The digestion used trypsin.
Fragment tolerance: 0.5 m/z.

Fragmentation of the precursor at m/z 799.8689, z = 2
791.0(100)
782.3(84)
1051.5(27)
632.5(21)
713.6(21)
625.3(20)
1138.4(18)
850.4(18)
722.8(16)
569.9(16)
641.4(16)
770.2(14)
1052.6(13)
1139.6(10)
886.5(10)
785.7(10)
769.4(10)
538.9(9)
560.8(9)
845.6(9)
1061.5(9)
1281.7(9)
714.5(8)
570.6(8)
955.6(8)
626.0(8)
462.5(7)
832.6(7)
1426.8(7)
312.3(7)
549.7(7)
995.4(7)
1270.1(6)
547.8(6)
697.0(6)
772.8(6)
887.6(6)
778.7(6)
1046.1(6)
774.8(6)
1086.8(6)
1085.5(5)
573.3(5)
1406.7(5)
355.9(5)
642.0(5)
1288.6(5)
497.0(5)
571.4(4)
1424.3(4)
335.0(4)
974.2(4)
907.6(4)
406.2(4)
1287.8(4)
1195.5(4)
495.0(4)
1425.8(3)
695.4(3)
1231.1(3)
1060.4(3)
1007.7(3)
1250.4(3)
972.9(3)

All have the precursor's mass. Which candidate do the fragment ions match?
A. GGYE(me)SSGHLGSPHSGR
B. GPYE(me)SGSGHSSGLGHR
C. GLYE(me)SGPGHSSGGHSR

Option B, GPYE(me)SGSGHSSGLGHR.

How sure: 90%
Assignments: 312.3: y_2+, 560.8: y_12-H2O++, 569.9: y_12++, 632.5: y_13-H2O++, 641.4: y_13++, 695.4: y_7-H2O+, 713.6: y_7+, 714.5: y_7+ iso1, 722.8: y_14++, 791.0: precursor-H2O++, 850.4: y_8+, 886.5: b_9+, 887.6: b_9+ iso1, 907.6: y_9+, 955.6: b_10-H2O+, 1051.5: y_11+, 1052.6: y_11+ iso1, 1060.4: b_11+, 1138.4: y_12+, 1281.7: y_13+, 1287.8: b_14+, 1406.7: b_15-H2O+